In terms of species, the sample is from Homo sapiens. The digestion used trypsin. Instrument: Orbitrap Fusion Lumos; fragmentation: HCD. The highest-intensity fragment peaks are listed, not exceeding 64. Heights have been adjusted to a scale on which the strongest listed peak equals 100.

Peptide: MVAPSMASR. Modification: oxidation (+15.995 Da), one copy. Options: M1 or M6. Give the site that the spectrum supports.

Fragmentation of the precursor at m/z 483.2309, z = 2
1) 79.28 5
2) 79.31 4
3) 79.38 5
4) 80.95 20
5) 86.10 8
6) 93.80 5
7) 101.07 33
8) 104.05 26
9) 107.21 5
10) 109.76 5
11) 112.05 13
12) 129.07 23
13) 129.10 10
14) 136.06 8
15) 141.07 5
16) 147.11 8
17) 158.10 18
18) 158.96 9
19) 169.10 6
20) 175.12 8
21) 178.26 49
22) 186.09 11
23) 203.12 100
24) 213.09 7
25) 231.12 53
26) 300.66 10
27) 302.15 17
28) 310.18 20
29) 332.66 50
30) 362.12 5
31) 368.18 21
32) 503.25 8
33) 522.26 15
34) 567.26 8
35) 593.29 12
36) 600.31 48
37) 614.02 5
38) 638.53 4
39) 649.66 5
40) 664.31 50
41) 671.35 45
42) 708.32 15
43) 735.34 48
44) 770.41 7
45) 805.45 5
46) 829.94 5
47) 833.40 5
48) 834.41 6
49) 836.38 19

The evidence from b2 at 231.12, y6^2 at 332.66 and y6 at 664.31 fits M6 and not M1. MVAPSM[+15.9949]ASR, modified at M6.

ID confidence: firm, 98%
Fragment annotation:
104.05 imm M
169.10 internal AP
175.12 y1
203.12 a2
231.12 b2
300.66 y6-CH4SO^2
302.15 b3
332.66 y6^2
368.18 y7^2
503.25 y5-CH4SO
567.26 y5
600.31 y6-CH4SO
664.31 y6
671.35 y7-CH4SO
735.34 y7
770.41 y8-CH4SO
834.41 y8